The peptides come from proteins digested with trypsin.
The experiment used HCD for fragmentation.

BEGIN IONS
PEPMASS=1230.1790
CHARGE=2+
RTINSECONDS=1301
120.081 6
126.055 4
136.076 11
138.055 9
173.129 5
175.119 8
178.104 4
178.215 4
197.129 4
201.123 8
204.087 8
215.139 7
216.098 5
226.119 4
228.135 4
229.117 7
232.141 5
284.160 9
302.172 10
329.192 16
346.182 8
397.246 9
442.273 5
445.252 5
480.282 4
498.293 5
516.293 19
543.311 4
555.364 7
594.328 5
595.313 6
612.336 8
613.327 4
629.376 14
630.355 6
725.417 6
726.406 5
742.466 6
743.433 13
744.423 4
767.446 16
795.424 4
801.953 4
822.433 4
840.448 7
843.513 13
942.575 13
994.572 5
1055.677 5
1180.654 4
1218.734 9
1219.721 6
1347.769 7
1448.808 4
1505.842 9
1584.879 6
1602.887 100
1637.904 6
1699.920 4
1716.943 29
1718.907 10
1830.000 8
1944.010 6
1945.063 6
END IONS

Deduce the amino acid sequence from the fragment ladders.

The neutral mass of the precursor (m/z 1230.1790, 2+) is 2458.343 Da.

y-ion ladder, read starting at the C-terminus, from H2O plus a proton (19.018):
y1 175.119: +156.101 = R
y2 232.141: +57.022 = G
y3 346.182: +114.041 = N
y4 445.252: +99.070 = V
y6 629.376: +184.124 = tentatively A + L/I, order unknown
y7 742.466: +113.090 = L/I
y8 843.513: +101.047 = T
y9 942.575: +99.062 = V
y10 1055.677: +113.102 = L/I
y11 1218.734: +163.057 = Y
y12 1347.769: +129.035 = E
y13 1448.808: +101.039 = T
y14 1505.842: +57.034 = G
y15 1602.887: +97.045 = P
y16 1716.943: +114.056 = N
Last y ion to whole peptide (MH+): 742.41 = an unresolved gap

The b ladder begins at 1.007 (a proton) and is read from the N-terminus:
b2 201.123: +200.116 = tentatively L/I + S, or T + V, order unknown
b3 302.172: +101.049 = T
b5 516.293: +214.121 = tentatively L/I + T, order unknown
b6 630.355: +114.062 = N
b7 743.433: +113.078 = L/I

These steps get as far as [gap 200.116]T[gap 214.121]NLNPGTEYLVTL[gap 184.124]VNGR, leaving the gaps open. Any L could be I.

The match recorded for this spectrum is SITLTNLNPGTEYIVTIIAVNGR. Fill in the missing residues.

- SI: calculated 200.116, observed 200.116
- LT: calculated 214.132, observed 214.121
- IA: calculated 184.121, observed 184.124
Peptide mass: 2458.343 Da (calculated).

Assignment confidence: 99%
Fragment assignments:
mz,ion
136.08,Y immonium
173.13,a2
175.12,y1
197.13,internal IT-H2O
201.12,b2
215.14,internal IT
216.10,internal TN
228.14,internal NL
232.14,y2
284.16,b3-H2O
302.17,b3
346.18,y3
397.25,b4-H2O
445.25,y4
498.29,b5-H2O
516.29,b5
612.34,b6-H2O
613.33,b6-NH3
629.38,y6
630.36,b6
725.42,b7-H2O
726.41,b7-NH3
742.47,y7
743.43,b7
744.42,y14-H2O²⁺
801.95,y15²⁺
840.45,b8-NH3
843.51,y8
942.58,y9
1055.68,y10
1218.73,y11
1347.77,y12
1448.81,y13
1505.84,y14
1584.88,y15-H2O
1602.89,y15
1699.92,b16-H2O
1716.94,y16
1830.00,y17